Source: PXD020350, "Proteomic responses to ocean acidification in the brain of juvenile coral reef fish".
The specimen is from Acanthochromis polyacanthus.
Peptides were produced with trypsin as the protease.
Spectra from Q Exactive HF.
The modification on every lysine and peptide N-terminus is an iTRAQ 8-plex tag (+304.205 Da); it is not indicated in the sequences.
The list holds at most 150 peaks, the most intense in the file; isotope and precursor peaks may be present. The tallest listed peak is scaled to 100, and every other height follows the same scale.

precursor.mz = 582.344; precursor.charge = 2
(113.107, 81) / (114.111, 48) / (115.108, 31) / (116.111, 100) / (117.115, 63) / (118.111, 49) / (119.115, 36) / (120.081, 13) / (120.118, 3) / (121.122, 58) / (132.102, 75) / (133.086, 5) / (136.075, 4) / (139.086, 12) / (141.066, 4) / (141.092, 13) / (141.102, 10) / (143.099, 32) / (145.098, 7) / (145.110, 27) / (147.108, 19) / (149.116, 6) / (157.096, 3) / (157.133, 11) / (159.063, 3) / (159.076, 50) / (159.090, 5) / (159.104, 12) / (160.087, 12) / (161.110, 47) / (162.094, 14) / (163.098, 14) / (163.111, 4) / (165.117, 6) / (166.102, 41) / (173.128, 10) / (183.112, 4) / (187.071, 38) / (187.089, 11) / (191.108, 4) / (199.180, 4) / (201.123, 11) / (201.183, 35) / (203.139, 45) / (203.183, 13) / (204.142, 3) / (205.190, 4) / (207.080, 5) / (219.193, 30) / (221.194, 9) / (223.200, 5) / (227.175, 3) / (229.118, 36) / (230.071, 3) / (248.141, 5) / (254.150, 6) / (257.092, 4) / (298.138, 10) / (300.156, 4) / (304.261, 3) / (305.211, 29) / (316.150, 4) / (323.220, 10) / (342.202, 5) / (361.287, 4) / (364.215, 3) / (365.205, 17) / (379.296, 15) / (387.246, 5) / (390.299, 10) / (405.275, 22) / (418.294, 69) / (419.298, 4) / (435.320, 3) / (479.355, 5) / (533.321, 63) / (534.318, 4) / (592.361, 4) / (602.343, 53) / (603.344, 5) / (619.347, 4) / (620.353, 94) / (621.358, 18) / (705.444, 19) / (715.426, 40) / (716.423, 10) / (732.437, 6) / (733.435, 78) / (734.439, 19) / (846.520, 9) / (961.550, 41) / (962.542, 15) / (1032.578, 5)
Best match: IDSLLDAL, 0.99
Modifications: only the fixed ones | Chemical formula: C45[13C]7H90N11[15N]O17 | Share of listed intensity explained: 70% | Species: Acanthochromis polyacanthus | Neutral mass: 1162.673 Da
Marked peaks:
- 113.107: reporter ion
- 114.111: reporter ion
- 115.108: reporter ion
- 116.111: reporter ion
- 117.115: reporter ion
- 118.111: reporter ion
- 119.115: reporter ion
- 120.118: reporter ion
- 121.122: reporter ion
- 132.102: y1
- 159.076: int DA-CO
- 173.128: int SL-CO
- 183.112: int SL-H2O
- 187.071: int DA
- 199.180: int LL-CO
- 201.123: int SL
- 203.139: y2
- 204.142: y2 isotope
- 227.175: int LL
- 229.118: int LD
- 298.138: int DSL-H2O
- 300.156: y3-H2O
- 305.211: whole tag
- 316.150: int DSL
- 342.202: int LLD
- 390.299: a1
- 418.294: b1
- 419.298: b1 isotope
- 533.321: b2
- 592.361: a3
- 602.343: b3-H2O
- 603.344: b3-H2O isotope
- 620.353: b3
- 621.358: b3 isotope
- 705.444: a4
- 715.426: b4-H2O
- 716.423: b4-H2O isotope
- 733.435: b4
- 734.439: b4 isotope
- 846.520: b5
- 961.550: b6
- 1032.578: b7